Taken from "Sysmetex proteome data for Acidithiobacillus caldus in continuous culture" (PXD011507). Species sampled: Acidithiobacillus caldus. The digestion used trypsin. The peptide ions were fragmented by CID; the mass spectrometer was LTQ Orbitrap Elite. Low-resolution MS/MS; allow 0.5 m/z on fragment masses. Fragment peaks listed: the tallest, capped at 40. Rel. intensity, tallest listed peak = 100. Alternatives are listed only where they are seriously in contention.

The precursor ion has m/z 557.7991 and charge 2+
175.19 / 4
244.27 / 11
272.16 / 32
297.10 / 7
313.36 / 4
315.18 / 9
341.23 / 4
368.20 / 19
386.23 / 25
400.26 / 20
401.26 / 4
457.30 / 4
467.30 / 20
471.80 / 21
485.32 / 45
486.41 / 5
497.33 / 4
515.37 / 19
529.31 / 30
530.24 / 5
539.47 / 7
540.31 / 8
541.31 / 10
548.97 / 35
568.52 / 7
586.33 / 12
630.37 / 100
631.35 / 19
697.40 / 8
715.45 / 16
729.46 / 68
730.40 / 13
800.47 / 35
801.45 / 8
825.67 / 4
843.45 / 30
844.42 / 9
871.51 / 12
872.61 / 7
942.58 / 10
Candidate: TAAAAVTEQPR (very high, 99%)
PTMs: none | Formula: C46H79N15O17 | Intensity explained: 91% | Bond coverage: 9 of 10 | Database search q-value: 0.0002 | Source protein: Uncharacterized protein (BAE27_06965, A0A1E7YNC0) | Species: Acidithiobacillus caldus | Measured neutral mass: 1113.584 Da | Order not fixed by the main ion series: T1-A2
Peaks accounted for: y1 = 175.19, y2 = 272.16, y3 = 400.26, y4 = 529.31, y5 = 630.37, y6 = 729.46, y7 = 800.47, y8 = 871.51, y9 = 942.58, y9(2+) = 471.80, b3 = 244.27, b4 = 315.18, b5 = 386.23, b6 = 485.32, b7 = 586.33, b8 = 715.45, b9 = 843.45, b4-H2O = 297.10, b5-H2O = 368.20, b6-H2O = 467.30, b8-H2O = 697.40, a6 = 457.30, precursor-H2O(2+) = 548.97, y3 isotope = 401.26, b6 isotope = 486.41, y4 isotope = 530.24, y5 isotope = 631.35, y6 isotope = 730.40, y7 isotope = 801.45, b9 isotope = 844.42, y8 isotope = 872.61